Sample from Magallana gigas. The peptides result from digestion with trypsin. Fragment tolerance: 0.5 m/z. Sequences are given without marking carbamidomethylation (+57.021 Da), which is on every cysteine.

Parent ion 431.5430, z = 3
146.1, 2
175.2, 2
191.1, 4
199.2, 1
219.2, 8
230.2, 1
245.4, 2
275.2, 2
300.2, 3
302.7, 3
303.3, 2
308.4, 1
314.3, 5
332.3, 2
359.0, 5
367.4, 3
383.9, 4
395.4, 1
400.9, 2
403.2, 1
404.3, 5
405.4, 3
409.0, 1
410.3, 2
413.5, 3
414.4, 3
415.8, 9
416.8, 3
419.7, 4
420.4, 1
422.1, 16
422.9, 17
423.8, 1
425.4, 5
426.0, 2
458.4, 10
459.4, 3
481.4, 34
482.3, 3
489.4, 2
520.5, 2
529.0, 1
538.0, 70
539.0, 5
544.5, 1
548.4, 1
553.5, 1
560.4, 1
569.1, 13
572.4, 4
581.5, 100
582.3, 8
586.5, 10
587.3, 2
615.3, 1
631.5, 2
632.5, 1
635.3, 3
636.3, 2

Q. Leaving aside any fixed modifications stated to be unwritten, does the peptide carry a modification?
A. No modifications to list.

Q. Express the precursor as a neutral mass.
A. M = (m/z − 1.00728) × 3 = 1291.607 Da.

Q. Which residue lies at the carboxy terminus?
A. Arginine (R)

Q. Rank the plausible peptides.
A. MSIVEEDGEKR (0.99)

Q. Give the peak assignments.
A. 191.1 = a2, 219.2 = b2, 302.7 = y5²⁺, 367.4 = y6²⁺, 422.1 = b8-H2O²⁺, 481.4 = y8²⁺, 538.0 = y9²⁺, 581.5 = y10²⁺

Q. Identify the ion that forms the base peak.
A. At m/z 581.5: y10²⁺, corresponding to the last 10 residues (SIVEEDGEKR), charge 2+.

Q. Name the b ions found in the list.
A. b2.

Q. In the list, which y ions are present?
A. y5, y6, y8, y9 and y10.